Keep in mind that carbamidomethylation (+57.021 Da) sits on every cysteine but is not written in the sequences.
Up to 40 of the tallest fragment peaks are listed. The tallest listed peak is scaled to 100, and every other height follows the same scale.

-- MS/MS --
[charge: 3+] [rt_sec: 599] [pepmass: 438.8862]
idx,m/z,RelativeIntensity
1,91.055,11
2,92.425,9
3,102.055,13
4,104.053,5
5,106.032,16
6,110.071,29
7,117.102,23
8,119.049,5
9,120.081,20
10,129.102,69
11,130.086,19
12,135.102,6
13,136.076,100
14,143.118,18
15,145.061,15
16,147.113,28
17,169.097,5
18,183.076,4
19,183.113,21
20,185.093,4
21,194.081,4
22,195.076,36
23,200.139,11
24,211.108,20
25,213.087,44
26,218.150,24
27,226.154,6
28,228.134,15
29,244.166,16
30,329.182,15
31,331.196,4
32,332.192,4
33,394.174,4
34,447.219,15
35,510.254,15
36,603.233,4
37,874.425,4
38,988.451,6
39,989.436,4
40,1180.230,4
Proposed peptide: VQVDGNAHYSPK, very likely, 90%
Modified residues: none | Elemental formula: C57H87N17O19 | Matched intensity: 48% | Bonds covered: 5 of 11 | Order not shown by the fragments: V1-Q2, D4-Y9
Matched peaks:
- y1+, 147.113
- y2+, 244.166
- y3+, 331.196
- y9+, 988.451
- b2+, 228.134
- y1-H2O+, 129.102
- y1-NH3+, 130.086
- y2-H2O+, 226.154
- b2-NH3+, 211.108
- a2+, 200.139
- imm(H), 110.071
- imm(Y), 136.076

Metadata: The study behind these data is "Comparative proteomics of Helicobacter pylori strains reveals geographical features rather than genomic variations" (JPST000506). The sample: organism: Helicobacter pylori. The digestion used trypsin.